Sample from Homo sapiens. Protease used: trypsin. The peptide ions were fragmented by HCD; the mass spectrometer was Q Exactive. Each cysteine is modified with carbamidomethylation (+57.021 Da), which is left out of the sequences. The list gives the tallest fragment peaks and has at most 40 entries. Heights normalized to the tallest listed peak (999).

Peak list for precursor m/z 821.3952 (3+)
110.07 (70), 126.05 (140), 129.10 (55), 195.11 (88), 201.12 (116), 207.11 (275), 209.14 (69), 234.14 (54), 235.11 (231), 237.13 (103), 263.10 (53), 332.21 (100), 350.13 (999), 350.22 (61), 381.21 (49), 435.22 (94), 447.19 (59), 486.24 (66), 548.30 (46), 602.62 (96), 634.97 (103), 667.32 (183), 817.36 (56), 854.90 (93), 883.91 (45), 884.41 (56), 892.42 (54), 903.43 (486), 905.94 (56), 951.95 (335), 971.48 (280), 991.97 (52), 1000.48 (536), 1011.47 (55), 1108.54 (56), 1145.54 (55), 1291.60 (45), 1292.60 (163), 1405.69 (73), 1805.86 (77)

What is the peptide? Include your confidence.
1. SFDIPPPPMDEKHPYYNSISK (prob. 99%)

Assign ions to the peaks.
350.13 → b3
1000.48 → y17^2
903.43 → y15^2
951.95 → y16^2
971.48 → y8
207.11 → a2
235.11 → b2
201.12 → internal SI
854.90 → y14^2
195.11 → internal PP
1805.86 → y15
110.07 → immonium H
486.24 → y8^2
1108.54 → y9
129.10 → y1-18
234.14 → y2
263.10 → internal FD
991.97 → y17-17^2
548.30 → y5

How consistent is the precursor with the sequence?
Theory gives m/z 821.3947; the error is then +0.6 ppm.

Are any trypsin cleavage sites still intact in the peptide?
missed=1; after K12.

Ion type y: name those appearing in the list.
y2, y5, y8, y9, y14, y15, y16 and y17.